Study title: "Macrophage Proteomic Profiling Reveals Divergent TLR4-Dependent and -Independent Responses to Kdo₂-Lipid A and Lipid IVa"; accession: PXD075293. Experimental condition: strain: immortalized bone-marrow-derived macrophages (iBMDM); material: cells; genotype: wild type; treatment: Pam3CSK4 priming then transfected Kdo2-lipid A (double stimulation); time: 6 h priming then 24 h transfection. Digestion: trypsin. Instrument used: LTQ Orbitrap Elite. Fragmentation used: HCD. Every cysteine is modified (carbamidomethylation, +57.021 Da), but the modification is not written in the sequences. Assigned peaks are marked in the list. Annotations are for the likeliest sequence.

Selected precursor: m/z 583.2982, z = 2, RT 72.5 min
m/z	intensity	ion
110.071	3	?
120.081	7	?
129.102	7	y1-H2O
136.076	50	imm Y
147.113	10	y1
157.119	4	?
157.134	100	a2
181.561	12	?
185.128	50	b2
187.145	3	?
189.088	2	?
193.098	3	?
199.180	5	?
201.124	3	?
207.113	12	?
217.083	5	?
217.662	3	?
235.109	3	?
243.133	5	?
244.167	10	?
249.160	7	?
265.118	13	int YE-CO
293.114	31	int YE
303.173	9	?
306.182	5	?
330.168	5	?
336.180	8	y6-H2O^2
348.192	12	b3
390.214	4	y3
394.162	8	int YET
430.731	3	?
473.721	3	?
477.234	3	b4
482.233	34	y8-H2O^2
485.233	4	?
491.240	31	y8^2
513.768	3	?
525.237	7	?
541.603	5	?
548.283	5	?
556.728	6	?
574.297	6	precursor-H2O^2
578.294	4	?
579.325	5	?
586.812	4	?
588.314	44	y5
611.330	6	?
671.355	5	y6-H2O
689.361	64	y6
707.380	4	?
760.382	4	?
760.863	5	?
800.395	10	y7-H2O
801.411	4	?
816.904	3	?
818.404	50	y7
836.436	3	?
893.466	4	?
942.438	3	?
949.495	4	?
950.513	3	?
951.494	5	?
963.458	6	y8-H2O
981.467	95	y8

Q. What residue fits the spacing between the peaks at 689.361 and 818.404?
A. A gap of 129.043 fits glutamate (E), residue mass 129.043.

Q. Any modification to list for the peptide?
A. No, none to report.

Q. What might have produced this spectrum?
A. ALYETPTGWK, 99%

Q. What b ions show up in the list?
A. b2, b3 and b4.

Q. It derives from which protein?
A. Phosphoglucomutase-1 (Pgm1, Q9D0F9), residues 351 to 360.

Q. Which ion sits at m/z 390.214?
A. That's y3 at m/z 390.214, in other words the last 3 residues (GWK), charge 1+.

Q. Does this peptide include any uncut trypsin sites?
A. Zero.